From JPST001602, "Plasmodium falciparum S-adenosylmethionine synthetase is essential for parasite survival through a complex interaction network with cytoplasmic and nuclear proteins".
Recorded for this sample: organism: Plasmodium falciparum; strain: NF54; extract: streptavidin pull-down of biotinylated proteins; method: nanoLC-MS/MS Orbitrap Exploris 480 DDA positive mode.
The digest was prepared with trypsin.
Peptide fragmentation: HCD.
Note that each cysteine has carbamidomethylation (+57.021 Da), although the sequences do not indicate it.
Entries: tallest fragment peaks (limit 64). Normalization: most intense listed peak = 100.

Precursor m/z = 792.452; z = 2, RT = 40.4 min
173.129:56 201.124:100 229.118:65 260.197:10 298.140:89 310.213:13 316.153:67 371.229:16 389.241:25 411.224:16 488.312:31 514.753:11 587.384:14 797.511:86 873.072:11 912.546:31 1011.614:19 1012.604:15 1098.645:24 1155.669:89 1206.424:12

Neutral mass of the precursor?
In daltons, 1582.889, from (m/z − 1.00728) × 2.

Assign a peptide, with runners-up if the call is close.
1. DLSIGSVDPIVVELK | confident, 99%

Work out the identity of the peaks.
- a2, 201.124
- b2, 229.118
- y2, 260.197
- b3-H2O, 298.140
- internal-PIV, 310.213
- b3, 316.153
- y3-H2O, 371.229
- y3, 389.241
- b4-H2O, 411.224
- y4, 488.312
- y5, 587.384
- y7, 797.511
- y8, 912.546
- y9, 1011.614
- y10, 1098.645
- y11, 1155.669